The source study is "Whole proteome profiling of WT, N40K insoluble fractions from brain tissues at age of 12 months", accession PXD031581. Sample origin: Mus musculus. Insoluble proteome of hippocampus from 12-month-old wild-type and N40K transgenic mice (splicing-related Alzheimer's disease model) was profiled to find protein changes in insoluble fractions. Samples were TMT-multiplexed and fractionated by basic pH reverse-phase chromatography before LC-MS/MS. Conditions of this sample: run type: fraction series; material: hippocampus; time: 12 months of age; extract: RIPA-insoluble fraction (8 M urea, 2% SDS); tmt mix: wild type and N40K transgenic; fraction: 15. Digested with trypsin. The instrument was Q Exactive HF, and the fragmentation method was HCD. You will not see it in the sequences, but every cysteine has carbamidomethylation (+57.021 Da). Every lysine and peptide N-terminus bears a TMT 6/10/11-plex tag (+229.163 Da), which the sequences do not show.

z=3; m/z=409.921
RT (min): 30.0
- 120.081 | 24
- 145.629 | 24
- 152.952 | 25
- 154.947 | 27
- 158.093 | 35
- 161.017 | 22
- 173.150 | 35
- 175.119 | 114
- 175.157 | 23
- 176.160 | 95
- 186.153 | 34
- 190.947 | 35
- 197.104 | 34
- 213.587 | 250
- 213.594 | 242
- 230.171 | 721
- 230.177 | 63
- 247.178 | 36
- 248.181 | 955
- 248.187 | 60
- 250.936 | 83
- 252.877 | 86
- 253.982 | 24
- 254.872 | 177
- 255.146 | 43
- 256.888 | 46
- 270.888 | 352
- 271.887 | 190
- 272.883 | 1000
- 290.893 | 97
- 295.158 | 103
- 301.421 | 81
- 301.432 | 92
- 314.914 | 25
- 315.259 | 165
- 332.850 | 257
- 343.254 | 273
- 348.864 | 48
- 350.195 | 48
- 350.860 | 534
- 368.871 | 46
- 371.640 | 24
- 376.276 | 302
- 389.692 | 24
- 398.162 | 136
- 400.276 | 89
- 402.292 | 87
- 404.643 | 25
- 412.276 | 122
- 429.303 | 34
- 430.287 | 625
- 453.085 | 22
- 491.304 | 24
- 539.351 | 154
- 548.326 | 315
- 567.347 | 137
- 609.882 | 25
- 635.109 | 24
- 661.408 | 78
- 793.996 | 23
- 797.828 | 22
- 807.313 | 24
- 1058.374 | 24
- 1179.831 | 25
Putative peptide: LSHIGDK [0.55] or LSHLGDK [0.40]
Interpreted peaks for the first candidate: 230.171 [cleaved tag] | 430.287 [b2] | 548.326 [y3] | 376.276 [y1] | 343.254 [b1] | 315.259 [a1] | 539.351 [a3] | 567.347 [b3] | 412.276 [b2-H2O] | 402.292 [a2] | 661.408 [y4] | 491.304 [y2]